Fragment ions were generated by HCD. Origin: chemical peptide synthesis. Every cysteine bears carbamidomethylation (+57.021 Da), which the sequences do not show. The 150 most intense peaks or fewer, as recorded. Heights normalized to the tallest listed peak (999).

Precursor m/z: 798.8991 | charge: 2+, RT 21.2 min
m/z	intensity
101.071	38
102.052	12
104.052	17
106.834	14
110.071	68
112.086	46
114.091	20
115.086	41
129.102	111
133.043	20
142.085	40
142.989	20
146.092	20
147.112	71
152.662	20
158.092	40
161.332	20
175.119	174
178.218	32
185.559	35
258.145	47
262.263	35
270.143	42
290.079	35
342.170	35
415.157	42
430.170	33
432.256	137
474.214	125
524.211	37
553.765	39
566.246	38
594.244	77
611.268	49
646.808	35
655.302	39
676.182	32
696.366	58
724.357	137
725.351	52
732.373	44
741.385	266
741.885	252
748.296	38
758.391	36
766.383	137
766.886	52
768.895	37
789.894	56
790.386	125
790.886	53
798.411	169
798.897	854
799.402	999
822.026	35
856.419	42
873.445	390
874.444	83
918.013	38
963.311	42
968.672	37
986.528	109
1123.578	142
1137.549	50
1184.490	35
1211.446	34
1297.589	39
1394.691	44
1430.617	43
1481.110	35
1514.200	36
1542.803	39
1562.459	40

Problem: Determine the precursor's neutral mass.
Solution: Result 1595.784 Da; calc: (m/z − 1.00728) × 2.

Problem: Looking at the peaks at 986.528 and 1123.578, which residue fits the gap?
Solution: Gap 137.050: histidine (H), residue mass 137.059.

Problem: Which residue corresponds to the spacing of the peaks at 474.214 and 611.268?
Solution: Observed difference: 137.054. Matching residue: histidine (H). Residue mass: 137.059.

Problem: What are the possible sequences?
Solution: DAMRHLPSQESGIR (confidence 99%)

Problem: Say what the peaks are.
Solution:
imm(Q)	101.071
imm(M)	104.052
imm(H)	110.071
imm(R-NH3)	112.086
y1-NH3	158.092
y1	175.119
int. SGI	258.145
y4	432.256
b4	474.214
b5-NH3	594.244
b5	611.268
b12²⁺	655.302
a6	696.366
b6	724.357
y13²⁺	741.385
y13²⁺ M+1	741.885
p-H2O²⁺	789.894
p-NH3²⁺	790.386
p-NH3²⁺ M+1	790.886
p²⁺	798.897
p²⁺ M+1	799.402
y8-NH3	856.419
y8	873.445
y8 M+1	874.444
y9	986.528
y10	1123.578